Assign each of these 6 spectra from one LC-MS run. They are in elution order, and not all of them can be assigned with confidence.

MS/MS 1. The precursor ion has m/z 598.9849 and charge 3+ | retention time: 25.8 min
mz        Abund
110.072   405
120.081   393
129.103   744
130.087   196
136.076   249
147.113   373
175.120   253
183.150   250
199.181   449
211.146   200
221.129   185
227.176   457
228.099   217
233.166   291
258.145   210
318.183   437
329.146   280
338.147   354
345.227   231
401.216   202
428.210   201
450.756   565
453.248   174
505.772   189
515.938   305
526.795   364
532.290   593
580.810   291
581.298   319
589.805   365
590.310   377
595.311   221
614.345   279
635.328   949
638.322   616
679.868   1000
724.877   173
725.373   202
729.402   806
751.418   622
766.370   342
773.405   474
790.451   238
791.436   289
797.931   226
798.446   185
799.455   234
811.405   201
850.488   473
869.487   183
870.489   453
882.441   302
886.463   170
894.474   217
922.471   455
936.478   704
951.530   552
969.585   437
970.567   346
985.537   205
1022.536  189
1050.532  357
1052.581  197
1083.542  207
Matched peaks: 175.120: y(1), 345.227: y(3), 450.756: y(8)²⁺, 614.345: y(11)²⁺, 679.868: y(12)²⁺, 729.402: y(13)²⁺, 797.931: y(14)²⁺, 532.290: y(14)³⁺, 338.147: b(3), 773.405: b(14)-H2O²⁺, 110.072: Imm-H
What it could be:
1. AEHVMLVDLGRNDLGR [90%]
PTMs: none; Precursor mass error: +6.8 ppm; Intensity explained: 23%; Precursor neutral mass: 1793.933 Da
Likely co-fragmented peptide: IFGLMPHPER, 2+, precursor 598.82. Ions: 318.183: b(3), 401.216: y(3), 635.328: y(5), 766.370: y(6), 936.478: y(8), 1083.542: y(9)

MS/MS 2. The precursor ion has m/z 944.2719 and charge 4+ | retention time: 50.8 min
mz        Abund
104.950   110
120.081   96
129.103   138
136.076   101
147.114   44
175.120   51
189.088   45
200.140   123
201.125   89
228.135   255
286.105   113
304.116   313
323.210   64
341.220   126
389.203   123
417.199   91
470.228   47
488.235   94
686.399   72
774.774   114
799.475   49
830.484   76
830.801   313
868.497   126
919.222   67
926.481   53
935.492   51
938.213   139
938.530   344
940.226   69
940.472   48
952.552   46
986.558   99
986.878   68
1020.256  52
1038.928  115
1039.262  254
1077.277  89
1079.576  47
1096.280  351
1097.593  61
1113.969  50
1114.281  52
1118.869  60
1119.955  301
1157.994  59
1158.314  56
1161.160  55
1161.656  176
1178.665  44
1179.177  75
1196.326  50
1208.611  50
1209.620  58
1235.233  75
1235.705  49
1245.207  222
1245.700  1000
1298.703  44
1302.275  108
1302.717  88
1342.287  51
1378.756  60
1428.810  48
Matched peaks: 147.114: y(1), 1178.665: y(22)²⁺, 1235.233: y(23)²⁺, 1342.287: y(25)²⁺, 952.552: y(27)³⁺, 1038.928: y(30)³⁺, 1077.277: y(31)³⁺, 1096.280: y(32)³⁺, 1119.955: y(33)³⁺, 189.088: b(2), 304.116: b(3), 417.199: b(4), 488.235: b(5), 129.103: y(1)-H2O, 286.105: b(3)-H2O, 470.228: b(5)-H2O, 389.203: a(4), 136.076: Imm-Y, 1039.262: y(30)³⁺ M+1
What it could be:
1. TSDIAGDGTTTATILAQAIYREGVKLVAAGRNPMAIK [90%]
PTMs: none; Precursor mass error: +11.6 ppm; Intensity explained: 32%; Precursor neutral mass: 3773.058 Da

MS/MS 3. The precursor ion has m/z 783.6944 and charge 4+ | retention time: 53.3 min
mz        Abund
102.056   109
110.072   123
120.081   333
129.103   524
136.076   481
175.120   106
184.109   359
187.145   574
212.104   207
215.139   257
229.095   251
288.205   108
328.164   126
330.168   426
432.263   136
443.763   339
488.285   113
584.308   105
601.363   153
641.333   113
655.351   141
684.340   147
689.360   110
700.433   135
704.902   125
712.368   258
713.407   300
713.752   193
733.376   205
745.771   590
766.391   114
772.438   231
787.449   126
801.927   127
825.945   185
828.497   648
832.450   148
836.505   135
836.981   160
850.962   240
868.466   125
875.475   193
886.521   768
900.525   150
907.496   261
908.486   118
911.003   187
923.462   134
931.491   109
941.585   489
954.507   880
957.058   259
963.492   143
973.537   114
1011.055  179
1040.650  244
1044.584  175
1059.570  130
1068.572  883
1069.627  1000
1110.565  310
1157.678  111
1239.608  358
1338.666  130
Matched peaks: 886.521: y(7), 443.763: y(7)²⁺, 432.263: b(4), 850.962: b(16)²⁺, 907.496: b(17)²⁺, 129.103: y(1)-H2O, 772.438: y(6)-NH3, 1044.584: precursor³⁺, 102.056: Imm-E, 110.072: Imm-H, 120.081: Imm-F, 136.076: Imm-Y
What it could be:
1. GFKVTVYEALHELGGVLVYGIPEFRLPK [60%]
Precursor neutral mass: 3130.748 Da
Likely co-fragmented peptide: NPPQLQVFQEKVLGAVIAELR, 3+, precursor 783.79. Ions: 175.120: y(1), 212.104: b(2), 288.205: y(2), 488.285: y(4), 828.497: y(8), 941.585: y(9), 1040.650: y(10)

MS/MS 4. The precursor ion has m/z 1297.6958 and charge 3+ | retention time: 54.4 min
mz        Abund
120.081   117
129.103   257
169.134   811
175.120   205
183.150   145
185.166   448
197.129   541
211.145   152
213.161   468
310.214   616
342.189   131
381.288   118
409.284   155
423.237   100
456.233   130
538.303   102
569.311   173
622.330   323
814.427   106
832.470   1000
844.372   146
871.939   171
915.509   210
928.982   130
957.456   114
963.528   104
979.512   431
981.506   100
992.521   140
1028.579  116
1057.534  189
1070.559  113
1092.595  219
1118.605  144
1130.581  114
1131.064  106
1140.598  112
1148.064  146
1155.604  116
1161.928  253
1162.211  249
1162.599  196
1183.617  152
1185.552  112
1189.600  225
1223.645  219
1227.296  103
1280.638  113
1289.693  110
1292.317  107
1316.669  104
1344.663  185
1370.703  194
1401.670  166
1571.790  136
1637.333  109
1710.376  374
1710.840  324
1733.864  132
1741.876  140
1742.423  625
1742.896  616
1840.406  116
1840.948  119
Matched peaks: 175.120: y(1), 423.237: y(3), 622.330: y(6), 832.470: y(8), 979.512: y(9), 1092.595: y(10), 1223.645: y(11), 1370.703: y(12), 1741.876: y(32)²⁺, 213.161: b(2), 310.214: b(3), 409.284: b(4), 915.509: y(9)-CH4SO, 185.166: a(2), 381.288: a(4), 342.189: int(PLM), 456.233: int(PLMN), 569.311: int(PLMNI), 120.081: Imm-F
What it could be:
1. VLPVPLMNIINGGAHAPNNLDIQEFMIM(ox)PIGAATFR [90%]
PTMs: oxidation on M28; Precursor mass error: +15.7 ppm; Intensity explained: 38%; Precursor neutral mass: 3890.066 Da

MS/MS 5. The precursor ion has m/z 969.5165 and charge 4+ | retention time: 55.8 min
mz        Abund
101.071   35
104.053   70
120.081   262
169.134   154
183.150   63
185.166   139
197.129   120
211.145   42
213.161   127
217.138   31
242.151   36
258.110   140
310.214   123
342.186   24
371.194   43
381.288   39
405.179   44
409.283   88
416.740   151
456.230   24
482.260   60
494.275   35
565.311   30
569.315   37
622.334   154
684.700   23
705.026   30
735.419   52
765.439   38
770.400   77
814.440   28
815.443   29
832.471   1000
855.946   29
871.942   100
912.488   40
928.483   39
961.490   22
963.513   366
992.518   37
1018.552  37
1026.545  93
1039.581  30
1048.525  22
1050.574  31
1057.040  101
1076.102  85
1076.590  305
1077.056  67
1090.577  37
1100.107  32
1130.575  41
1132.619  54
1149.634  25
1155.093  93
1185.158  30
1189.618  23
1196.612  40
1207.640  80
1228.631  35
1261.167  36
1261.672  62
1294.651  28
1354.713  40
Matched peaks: 494.275: y(4), 565.311: y(5), 622.334: y(6), 735.419: y(7), 832.471: y(8), 416.740: y(8)²⁺, 963.513: y(9), 482.260: y(9)²⁺, 1076.590: y(10), 1207.640: y(11), 1354.713: y(12), 213.161: b(2), 310.214: b(3), 409.283: b(4), 1132.619: b(22)²⁺, 1261.167: b(24)²⁺, 815.443: y(8)-NH3, 1189.618: y(11)-H2O, 1130.575: y(20)-H2O²⁺, 185.166: a(2), 381.288: a(4), 169.134: int(PV-CO), 183.150: int(LP-CO), 197.129: int(PV), 211.145: int(LP), 242.151: int(IQ), 258.110: int(QE), 342.186: int(PLM), 371.194: int(IQE), 405.179: int(QEF), 456.230: int(PLMN), 569.315: int(PLMNI), 101.071: Imm-Q, 104.053: Imm-M, 120.081: Imm-F, 1261.672: b(24)²⁺ M+1
What it could be:
1. VLPVPLMNIINGGAHAPNNLDIQEFMIMPIGAATFR [90%]
PTMs: none; Precursor mass error: +7.0 ppm; Intensity explained: 76%; Precursor neutral mass: 3874.037 Da

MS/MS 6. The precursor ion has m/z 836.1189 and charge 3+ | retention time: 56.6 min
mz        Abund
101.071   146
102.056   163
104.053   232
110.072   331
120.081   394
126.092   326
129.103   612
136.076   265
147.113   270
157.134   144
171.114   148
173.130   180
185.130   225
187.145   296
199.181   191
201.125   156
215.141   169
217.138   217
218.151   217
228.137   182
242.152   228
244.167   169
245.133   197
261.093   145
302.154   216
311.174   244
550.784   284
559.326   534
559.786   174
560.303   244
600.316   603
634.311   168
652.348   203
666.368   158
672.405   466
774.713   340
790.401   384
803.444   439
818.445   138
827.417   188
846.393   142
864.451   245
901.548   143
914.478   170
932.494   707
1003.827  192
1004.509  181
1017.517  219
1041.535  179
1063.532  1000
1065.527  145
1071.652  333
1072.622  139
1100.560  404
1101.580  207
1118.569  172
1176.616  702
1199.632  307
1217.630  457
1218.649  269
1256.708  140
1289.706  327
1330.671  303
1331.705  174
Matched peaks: 147.113: y(1), 218.151: y(2), 559.326: y(5), 672.405: y(6), 803.444: y(7), 932.494: y(8), 1063.532: y(9), 1176.616: y(10), 1289.706: y(11), 302.154: b(3), 634.311: b(7), 790.401: b(9), 1017.517: b(11), 1118.569: b(12), 559.786: b(12)²⁺, 1217.630: b(13), 129.103: y(1)-H2O, 201.125: y(2)-NH3, 914.478: y(8)-H2O, 1100.560: b(12)-H2O, 550.784: b(12)-H2O²⁺, 1199.632: b(13)-H2O, 600.316: b(13)-H2O²⁺, 157.134: int(IA-CO), 171.114: int(GL), 185.130: int(IA), 217.138: int(LM-CO), 228.137: int(GK(ac)), 245.133: int(LM), 261.093: int(ME), 102.056: Imm-E, 104.053: Imm-M, 120.081: Imm-F, 126.092: Imm-K(ac)-NH3
What it could be:
1. MGLFGGAGVGK(ac)TVILMEMINNIAK [99%]
PTMs: acetylation on K11; Precursor mass error: +7.6 ppm; Intensity explained: 64%; Precursor neutral mass: 2505.335 Da

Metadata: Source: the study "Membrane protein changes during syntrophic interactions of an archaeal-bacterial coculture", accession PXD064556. Organisms in this study: Nitratidesulfovibrio vulgaris str. Hildenborough and Methanococcus maripaludis S2. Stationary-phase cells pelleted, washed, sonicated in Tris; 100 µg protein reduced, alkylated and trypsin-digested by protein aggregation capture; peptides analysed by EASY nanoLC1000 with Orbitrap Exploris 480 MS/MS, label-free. Conditions of this sample: material: whole cells; medium: CCMA medium, anaerobic, 37 °C; time: stationary phase. Protease for the digest: trypsin. Fragment spectra were generated by HCD and measured on Orbitrap Exploris 480.